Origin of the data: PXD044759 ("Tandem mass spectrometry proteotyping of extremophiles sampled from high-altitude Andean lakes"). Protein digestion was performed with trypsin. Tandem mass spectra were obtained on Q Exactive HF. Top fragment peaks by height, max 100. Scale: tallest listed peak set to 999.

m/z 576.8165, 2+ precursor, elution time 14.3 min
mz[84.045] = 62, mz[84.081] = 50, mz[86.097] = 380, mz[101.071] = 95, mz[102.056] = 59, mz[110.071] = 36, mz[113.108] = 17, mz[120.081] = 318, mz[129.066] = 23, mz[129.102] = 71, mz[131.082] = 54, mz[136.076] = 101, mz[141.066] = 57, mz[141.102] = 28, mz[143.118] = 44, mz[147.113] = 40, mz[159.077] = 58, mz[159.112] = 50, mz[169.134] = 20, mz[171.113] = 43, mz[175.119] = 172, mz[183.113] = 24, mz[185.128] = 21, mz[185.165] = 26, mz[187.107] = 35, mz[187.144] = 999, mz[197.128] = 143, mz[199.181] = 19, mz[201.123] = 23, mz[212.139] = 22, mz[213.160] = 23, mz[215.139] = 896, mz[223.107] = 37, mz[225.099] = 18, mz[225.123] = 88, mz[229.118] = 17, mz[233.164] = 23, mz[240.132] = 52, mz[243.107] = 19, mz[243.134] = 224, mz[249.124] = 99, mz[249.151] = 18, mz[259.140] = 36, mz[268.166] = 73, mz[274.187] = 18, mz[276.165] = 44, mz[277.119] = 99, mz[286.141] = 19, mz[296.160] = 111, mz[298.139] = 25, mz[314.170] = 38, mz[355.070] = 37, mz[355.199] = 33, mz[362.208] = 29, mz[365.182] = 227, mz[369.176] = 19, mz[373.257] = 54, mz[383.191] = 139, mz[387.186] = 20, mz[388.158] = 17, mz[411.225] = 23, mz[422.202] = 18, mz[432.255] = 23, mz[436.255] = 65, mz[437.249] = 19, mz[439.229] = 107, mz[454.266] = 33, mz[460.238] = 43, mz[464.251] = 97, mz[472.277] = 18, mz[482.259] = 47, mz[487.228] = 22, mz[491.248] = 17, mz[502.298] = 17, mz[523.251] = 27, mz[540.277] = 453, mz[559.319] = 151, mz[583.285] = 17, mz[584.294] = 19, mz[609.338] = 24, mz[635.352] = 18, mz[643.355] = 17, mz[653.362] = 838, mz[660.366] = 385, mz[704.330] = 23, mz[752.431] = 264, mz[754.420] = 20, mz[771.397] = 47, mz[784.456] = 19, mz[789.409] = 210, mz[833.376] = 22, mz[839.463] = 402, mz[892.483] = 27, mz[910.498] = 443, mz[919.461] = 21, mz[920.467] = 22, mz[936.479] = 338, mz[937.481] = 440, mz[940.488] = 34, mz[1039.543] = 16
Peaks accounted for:
y1 +R 175.119
y2 +T 276.165
y3 +Y 439.229
y4 +T 540.277
y5 +L 653.362
y6 +V 752.431
y7 +S 839.463
y8 +A 910.498
b2 +EL 243.134
b3 +A 314.170
y2-NH3 259.140
y3-NH3 422.202
y4-NH3 523.251
y5-H2O 635.352
y7-H2O++ 411.225
y8-H2O 892.483
b2-H2O 225.123
b3-H2O 296.160
b4-H2O 383.191
b5-H2O 482.259
a1 102.056
a2 215.139
AS-CO internal 131.082
AS-H2O internal 141.066
AS internal 159.077
SV-CO internal 159.112
LA internal 185.128
VL-CO internal 185.165
SV internal 187.107
VL internal 213.160
E-H2O immonium 84.045
L/I immonium 86.097
Y immonium 136.076
Candidates, best first:
1. ELASVLTYTR (very high)
Molecular formula: C51H85N13O17; Precursor mass error: -0.2 ppm; Bond coverage: 8 of 9; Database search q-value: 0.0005